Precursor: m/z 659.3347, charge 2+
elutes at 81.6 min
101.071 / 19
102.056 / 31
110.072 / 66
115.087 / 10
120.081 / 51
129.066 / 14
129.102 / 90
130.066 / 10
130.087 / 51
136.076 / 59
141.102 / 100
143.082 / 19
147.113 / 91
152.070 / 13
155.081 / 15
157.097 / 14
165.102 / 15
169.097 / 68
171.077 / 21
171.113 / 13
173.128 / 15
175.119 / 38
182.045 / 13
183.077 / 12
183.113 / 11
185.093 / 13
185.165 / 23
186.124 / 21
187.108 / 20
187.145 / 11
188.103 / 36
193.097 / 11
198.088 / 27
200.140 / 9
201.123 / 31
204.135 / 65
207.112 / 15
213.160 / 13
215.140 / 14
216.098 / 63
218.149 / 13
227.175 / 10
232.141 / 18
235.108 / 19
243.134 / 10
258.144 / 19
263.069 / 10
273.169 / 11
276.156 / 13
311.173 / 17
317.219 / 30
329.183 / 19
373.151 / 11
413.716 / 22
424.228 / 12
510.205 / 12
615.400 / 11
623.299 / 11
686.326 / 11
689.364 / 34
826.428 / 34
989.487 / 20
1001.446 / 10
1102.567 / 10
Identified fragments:
- 147.113: y1 +K
- 204.135: y2 +G
- 317.219: y3 +L
- 689.364: y6 +GWE
- 826.428: y7 +H
- 413.716: y7^2
- 989.487: y8 +Y
- 1102.567: y9 +L
- 216.098: b2 +NT
- 329.183: b3 +L
- 686.326: b6 +YHG
- 1001.446: b8 +WE
- 129.102: y1-H2O
- 130.087: y1-NH3
- 186.124: y2-H2O
- 187.108: y2-NH3
- 198.088: b2-H2O
- 311.173: b3-H2O
- 188.103: a2
- 171.113: int(LG)
- 187.145: int(TL-CO)
- 215.140: int(TL)
- 243.134: int(EL)
- 373.151: int(GWE)
- 102.056: imm(E)
- 110.072: imm(H)
- 136.076: imm(Y)
Likeliest peptide: NTLYHGWELGK (prob. 99%)
Modifications: none | Formula: C61H88N16O17 | Monoisotopic mass: 1316.6513 Da | Share of listed intensity explained: 55% | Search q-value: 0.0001 | Order taken from the database: N1-T2, W7-E8

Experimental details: The study's record names Caenorhabditis elegans and Homo sapiens. The digesting enzyme was trypsin. The fragmentation method was HCD, and the measurements were made on Q Exactive HF.